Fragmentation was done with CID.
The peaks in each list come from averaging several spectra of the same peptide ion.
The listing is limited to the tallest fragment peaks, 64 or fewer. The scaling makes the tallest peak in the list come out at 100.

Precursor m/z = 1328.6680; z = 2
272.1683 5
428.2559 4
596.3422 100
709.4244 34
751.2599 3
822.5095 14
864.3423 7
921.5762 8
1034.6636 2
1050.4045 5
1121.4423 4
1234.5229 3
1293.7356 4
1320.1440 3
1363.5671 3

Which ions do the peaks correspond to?
y2+ at 272.17, y4+ at 428.26, y6+ at 596.34, y7+ at 709.42, y8+ at 822.51, y9+ at 921.58, y10+ at 1034.66, y13+ at 1293.74, b7+ at 751.26, b8+ at 864.34, b10+ at 1050.40, b11+ at 1121.44, b12+ at 1234.52, b13+ at 1363.57, p-NH3++ at 1320.14

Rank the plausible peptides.
GFMGDDQLGEALEGSDIVIIPAGVPR (99%)

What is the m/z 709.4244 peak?
For m/z 709.4244, the assignment is y7+: the last 7 residues (IPAGVPR), charge 1+.